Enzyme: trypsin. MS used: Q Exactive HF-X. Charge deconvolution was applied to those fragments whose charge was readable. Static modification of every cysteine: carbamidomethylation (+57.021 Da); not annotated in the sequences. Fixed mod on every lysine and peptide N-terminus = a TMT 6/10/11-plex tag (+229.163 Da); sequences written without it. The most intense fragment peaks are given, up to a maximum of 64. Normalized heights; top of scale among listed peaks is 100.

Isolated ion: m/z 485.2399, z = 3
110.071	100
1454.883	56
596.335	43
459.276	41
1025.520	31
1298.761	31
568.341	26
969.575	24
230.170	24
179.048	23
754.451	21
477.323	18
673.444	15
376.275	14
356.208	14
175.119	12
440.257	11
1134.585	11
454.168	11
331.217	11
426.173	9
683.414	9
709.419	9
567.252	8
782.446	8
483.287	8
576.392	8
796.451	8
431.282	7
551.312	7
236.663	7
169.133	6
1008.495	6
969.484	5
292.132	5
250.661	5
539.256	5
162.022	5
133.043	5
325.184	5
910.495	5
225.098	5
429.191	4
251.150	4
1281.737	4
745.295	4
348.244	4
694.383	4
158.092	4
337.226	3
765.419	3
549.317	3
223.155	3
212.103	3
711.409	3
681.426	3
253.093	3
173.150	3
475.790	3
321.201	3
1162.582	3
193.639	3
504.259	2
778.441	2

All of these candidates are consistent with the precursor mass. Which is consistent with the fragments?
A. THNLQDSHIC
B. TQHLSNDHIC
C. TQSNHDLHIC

B, namely TQHLSNDHIC.

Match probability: 99%
Fragment assignments: 110.07 imm. H; 133.04 imm. C(cam); 179.05 y1; 223.16 int. HL-CO; 225.10 int. DH-CO; 230.17 cleaved tag; 251.15 int. HL; 253.09 int. DH; 292.13 y2; 331.22 b1; 429.19 y3; 431.28 a2; 454.17 int. SNDH; 459.28 b2; 504.26 b7-H2O^2; 568.34 a3; 596.34 b3; 681.43 a4; 709.42 b4; 745.30 y6; 778.44 b5-H2O; 796.45 b5; 910.50 b6; 1008.50 b7-NH3; 1025.52 b7; 1134.59 a8; 1162.58 b8